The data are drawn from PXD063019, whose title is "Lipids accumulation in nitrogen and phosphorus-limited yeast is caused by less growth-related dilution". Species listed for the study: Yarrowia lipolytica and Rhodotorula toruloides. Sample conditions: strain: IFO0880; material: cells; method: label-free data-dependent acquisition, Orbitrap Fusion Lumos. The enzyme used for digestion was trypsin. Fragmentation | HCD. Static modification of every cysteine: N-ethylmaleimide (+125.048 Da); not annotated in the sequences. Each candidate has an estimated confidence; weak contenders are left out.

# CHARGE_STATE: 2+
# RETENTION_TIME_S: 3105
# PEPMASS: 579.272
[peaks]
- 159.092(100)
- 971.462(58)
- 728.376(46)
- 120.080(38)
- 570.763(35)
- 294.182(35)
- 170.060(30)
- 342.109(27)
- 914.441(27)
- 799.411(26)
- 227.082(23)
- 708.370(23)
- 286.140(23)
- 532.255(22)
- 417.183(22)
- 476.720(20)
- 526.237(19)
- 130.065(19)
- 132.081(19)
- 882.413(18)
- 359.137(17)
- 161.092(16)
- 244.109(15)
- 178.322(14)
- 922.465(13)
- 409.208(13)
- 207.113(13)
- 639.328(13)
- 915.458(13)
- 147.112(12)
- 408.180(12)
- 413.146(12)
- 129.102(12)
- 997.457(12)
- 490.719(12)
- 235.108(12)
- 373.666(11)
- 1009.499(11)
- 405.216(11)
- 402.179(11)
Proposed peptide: WGDAPVHSFAA
Posterior probability: 0.99
Other contenders: -
Modifications: none
Formula: C54H72N14O15
Calculated monoisotopic mass: 1156.5302 Da
Explained intensity: 51%
Backbone bonds with an ion: 6 of 10
Observed mass: 1156.529 Da
Ions assigned:
159.092	imm(W)
971.462	y10
728.376	y7
120.080	imm(F)
570.763	parent-NH3²⁺
914.441	y9
799.411	y8
532.255	y5
359.137	b3
161.092	y2
244.109	b2
207.113	internal SF-CO
639.328	internal PVHSFA
997.457	b9
235.108	internal SF